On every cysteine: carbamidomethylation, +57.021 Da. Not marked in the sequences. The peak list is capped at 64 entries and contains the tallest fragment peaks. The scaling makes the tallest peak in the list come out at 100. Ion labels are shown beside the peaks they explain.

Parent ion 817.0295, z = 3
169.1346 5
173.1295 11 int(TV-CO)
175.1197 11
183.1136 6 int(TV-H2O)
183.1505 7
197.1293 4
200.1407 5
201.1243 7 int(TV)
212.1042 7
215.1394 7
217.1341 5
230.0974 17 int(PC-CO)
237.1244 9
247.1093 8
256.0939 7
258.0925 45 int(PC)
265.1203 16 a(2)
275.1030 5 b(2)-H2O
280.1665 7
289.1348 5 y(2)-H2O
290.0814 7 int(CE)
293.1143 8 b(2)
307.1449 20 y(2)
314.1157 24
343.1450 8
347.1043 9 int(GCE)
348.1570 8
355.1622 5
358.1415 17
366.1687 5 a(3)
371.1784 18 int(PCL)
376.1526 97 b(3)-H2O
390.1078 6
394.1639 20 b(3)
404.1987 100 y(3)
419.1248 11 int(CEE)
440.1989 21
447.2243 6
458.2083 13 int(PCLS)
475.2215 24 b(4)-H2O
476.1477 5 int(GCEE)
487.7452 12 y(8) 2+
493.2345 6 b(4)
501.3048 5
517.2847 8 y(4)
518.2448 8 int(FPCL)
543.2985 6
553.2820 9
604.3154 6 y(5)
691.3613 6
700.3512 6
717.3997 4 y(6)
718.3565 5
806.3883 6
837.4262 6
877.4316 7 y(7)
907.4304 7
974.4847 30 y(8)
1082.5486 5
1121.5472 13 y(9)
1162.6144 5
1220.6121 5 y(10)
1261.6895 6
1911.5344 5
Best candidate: (fo)-TYTVGCEECTVFPCLSIPCK
Estimated confidence: fairly confident, 85%
Formula: C104H161N25O35S4; Calculated monoisotopic mass: 2448.0470 Da; Precursor mass error: +8.0 ppm; Share of listed intensity explained: 68%; Cleavages seen: 12 of 19; Source protein: Metalloproteinase inhibitor 1 (TIMP1, P01033); Measured neutral mass: 2448.067 Da

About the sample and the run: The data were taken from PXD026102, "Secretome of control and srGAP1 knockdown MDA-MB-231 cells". Species of origin: Homo sapiens. The study asks how knockdown of the Rho GTPase-activating protein srGAP1 changes the proteins secreted by MDA-MB-231 breast cancer cells, in relation to metastasis. Conditioned media from control and srGAP1 shRNA knockdown cells were compared by label-free proteomics, with three biological replicates each measured in technical duplicate. Recorded for this sample: strain: MDA-MB-231; material: conditioned medium (secretome); health: breast cancer; time: 48 h conditioning. Digestion protease: trypsin. Source instrument: Q Exactive HF.